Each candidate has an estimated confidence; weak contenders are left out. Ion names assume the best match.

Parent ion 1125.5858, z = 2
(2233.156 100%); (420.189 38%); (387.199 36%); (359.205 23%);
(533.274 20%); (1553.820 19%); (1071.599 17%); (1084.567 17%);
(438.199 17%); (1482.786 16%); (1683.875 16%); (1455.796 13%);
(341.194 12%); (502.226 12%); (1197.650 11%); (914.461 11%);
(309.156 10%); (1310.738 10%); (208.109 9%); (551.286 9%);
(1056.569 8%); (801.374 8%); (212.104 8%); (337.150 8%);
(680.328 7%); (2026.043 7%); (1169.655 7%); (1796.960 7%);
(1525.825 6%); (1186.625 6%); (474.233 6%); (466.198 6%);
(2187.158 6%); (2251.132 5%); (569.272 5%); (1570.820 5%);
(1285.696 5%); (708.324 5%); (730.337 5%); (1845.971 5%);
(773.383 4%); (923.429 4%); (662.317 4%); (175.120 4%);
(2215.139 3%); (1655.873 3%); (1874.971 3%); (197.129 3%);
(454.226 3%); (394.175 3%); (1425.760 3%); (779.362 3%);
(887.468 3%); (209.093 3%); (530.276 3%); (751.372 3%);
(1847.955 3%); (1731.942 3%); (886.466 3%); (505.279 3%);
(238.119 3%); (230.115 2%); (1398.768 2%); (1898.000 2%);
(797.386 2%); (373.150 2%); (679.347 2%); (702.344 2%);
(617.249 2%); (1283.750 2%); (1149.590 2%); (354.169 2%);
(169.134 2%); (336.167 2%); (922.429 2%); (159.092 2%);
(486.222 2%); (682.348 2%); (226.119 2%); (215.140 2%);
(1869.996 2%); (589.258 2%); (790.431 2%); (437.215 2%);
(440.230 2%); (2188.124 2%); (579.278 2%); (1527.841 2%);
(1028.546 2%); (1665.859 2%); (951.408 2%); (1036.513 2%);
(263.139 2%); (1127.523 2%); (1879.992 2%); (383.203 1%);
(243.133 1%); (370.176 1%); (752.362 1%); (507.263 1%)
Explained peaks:
| m/z | ion |
|---|---|
| 175.120 | y1 |
| 387.199 | y3 |
| 502.226 | y4 |
| 617.249 | y5 |
| 730.337 | y6 |
| 801.374 | y7 |
| 914.461 | y8 |
| 1084.567 | y10 |
| 1197.650 | y11 |
| 1310.738 | y12 |
| 1425.760 | y13 |
| 1482.786 | y14 |
| 1553.820 | y15 |
| 226.119 | b2 |
| 370.176 | y3-17 |
| 208.109 | b2-18 |
| 209.093 | b2-17 |
| 336.167 | b4-18 |
| 337.150 | b4-17 |
| 437.215 | b5-18 |
| 438.199 | b5-17 |
| 551.286 | b6-17 |
| 679.347 | b7-18 |
| 680.328 | b7-17 |
| 922.429 | b10-18 |
| 1149.590 | b12-17 |
| 1845.971 | b19-18 |
| 212.104 | internal GAT-18 |
| 230.115 | internal GAT |
Potential peptides:
1. QPGATLEAGDILGILALDDPS(fo)R - 85%
2. something unlisted - 15%
Elemental formula: C97H160N26O35; Error: +1.4 ppm; Bond coverage: 14 of 21; From protein: Biotin carboxylase (SMACR_09567, A0A8S8ZG96); Protein positions: 745-766; Order not fixed by the main ion series: Q1-P2, G3-E7, G13-I14, P20-S21

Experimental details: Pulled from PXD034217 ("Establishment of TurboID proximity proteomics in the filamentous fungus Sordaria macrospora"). Species: Sordaria macrospora. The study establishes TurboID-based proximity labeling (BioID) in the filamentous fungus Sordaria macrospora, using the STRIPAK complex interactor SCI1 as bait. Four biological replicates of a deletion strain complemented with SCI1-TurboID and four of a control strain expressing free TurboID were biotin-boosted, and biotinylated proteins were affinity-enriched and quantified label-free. The sample: material: mycelium; medium: Sordaria Westergaard's medium with 50 nM biotin and 40 mg/L arginine; time: 4 days growth; treatment: biotin boost 10 µM, 30 min; extract: biotin affinity purification (Strep-Tactin). Enzyme used for proteolysis: trypsin. Note that the instrument was Q Exactive HF. Fragment peaks have been charge-reduced to 1+ wherever their charge could be determined.